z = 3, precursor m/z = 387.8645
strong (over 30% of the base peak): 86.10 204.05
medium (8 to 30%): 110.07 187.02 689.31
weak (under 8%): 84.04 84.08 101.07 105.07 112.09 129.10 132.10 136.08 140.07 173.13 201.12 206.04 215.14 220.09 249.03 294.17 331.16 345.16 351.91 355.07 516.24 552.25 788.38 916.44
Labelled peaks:
- 86.10: Imm-L/I
- 110.07: Imm-H
- 689.31: b5
- 345.16: b5++
- 916.44: b7
- 84.04: Imm-E-H2O
- 552.25: b4
- 101.07: Imm-Q
- 788.38: b6
- 132.10: y1
- 294.17: b2
- 112.09: Imm-R-NH3
Hits:
* RHEEHVQNI - 99%
Modified residues: none; Precursor mass error: +2.6 ppm; Share of listed intensity explained: 39%; Backbone bonds with an ion: 6 of 8; Protein match: C2 domain-containing protein 3 (C2CD3, Q4AC94); Protein positions: 1842-1850; Stretches of unproven order: R1-H2

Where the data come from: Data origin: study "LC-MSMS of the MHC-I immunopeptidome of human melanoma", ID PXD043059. The origin of the sample is Homo sapiens. Keep in mind that nobody digested this sample with a protease before measuring it. The peptides were measured on orbitrap.